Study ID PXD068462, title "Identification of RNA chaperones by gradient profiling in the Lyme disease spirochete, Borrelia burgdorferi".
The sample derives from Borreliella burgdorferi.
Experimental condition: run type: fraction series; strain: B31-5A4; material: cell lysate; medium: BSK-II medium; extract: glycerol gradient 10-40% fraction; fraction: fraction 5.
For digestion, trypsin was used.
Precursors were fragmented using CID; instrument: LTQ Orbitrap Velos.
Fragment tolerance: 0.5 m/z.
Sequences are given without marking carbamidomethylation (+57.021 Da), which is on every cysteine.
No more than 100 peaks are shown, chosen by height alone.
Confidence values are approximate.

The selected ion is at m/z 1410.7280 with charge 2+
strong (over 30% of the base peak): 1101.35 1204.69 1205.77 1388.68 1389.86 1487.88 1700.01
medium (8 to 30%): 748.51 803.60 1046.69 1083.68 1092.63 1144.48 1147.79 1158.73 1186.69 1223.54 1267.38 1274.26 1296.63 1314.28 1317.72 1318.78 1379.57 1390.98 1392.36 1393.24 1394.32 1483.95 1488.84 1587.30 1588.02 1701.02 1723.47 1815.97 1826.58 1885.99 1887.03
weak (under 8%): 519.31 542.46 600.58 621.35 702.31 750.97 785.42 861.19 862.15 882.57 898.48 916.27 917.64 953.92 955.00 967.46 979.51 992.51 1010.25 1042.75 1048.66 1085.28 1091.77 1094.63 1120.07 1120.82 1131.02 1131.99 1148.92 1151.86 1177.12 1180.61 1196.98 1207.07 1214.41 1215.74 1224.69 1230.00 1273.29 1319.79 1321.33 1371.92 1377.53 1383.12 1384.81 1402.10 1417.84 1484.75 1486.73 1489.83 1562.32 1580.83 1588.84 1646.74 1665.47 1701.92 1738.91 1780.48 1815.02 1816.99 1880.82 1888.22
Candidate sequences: {"SGETEDTTIADLVVALGTGQIKTGSLSR via the M+1 peak": "moderate, 65%", "other": "very weak, 35%"}
Observed mass: 2819.441 Da (M+1 peak)
Peak annotations:
m/z 519.31: y5
m/z 748.51: y7
m/z 1046.69: y10
m/z 1147.79: y11
m/z 1204.69: y12
m/z 1317.72: y13
m/z 1388.68: y14
m/z 1487.88: y15
m/z 1700.01: y17
m/z 1815.02: y18
m/z 1885.99: y19
m/z 1101.35: y22++
m/z 1158.73: y23++
m/z 1186.69: y12-H2O
m/z 702.31: b7-H2O
m/z 916.27: b9-H2O
m/z 1223.54: y24++ or b25++
m/z 1148.92: y11 isotope
m/z 1205.77: y12 isotope
m/z 1318.78: y13 isotope
m/z 1389.86: y14 isotope
m/z 1488.84: y15 isotope
m/z 1701.02: y17 isotope